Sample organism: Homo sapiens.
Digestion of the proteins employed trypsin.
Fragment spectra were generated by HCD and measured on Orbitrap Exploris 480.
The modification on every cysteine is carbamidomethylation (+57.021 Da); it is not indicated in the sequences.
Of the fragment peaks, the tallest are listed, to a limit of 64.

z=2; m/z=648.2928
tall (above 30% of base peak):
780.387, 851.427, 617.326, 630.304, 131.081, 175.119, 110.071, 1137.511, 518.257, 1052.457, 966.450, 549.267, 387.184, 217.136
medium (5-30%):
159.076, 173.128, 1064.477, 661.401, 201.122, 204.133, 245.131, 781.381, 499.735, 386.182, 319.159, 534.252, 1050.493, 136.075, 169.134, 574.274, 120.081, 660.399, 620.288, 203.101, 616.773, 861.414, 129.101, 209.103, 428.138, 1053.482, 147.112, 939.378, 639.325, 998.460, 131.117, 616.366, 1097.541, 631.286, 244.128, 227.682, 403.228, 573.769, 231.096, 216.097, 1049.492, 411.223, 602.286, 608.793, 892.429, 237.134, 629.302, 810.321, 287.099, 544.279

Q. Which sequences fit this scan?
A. SAGNDAYVDLDR
Chance of being right: 99%
Not ruled out: none

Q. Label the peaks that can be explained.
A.
780.39  y_6
851.43  y_7
617.33  y_5
131.08  a_2
175.12  y_1
1137.51  y_10
518.26  y_4
966.45  y_8
159.08  b_2
136.08  immonium Y
428.14  b_5-NH3
403.23  y_3
216.10  b_3
287.10  int GND